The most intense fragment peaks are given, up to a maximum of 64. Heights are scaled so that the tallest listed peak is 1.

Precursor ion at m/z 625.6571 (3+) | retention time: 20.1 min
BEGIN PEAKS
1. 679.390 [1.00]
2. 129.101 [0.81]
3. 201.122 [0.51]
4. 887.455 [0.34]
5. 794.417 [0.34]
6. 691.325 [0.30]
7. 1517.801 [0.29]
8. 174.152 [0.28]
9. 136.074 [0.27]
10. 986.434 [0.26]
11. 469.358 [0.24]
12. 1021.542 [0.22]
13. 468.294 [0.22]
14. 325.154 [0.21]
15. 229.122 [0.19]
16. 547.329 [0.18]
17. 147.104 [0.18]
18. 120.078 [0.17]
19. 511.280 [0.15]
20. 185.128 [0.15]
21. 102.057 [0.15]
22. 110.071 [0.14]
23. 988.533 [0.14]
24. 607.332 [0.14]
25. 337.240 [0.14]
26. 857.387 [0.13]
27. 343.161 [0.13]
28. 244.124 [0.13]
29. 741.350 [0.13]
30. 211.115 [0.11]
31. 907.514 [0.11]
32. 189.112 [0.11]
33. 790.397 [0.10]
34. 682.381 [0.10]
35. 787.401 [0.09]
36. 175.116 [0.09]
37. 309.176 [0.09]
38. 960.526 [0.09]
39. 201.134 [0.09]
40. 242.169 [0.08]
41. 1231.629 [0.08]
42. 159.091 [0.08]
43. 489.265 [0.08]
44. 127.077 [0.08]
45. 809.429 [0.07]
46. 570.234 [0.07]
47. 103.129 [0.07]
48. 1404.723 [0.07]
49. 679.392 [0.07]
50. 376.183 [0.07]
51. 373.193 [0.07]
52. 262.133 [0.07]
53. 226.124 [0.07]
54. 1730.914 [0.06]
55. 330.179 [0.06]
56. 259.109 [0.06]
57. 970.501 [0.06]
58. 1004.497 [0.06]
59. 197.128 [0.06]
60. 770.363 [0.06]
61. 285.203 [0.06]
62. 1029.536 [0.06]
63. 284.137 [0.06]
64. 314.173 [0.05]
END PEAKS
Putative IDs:
* GSNVIRPYTPVSDINDK (0.99)
Modifications: none; Error: -2.1 ppm; Matched intensity: 20%; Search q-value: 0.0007; Observed mass: 1873.949 Da; Stretches of unproven order: G1-S2, R6-T9, S12-D13, N15-K17
What each peak is:
136.074  Imm-Y
244.124  y2-H2O
259.109  b3
376.183  y3
489.265  y4
691.325  y6
790.397  y7
887.455  y8
960.526  a9
970.501  b9-H2O
988.533  b9
1404.723  y12
1517.801  y13
1730.914  y15

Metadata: The digest was prepared with trypsin.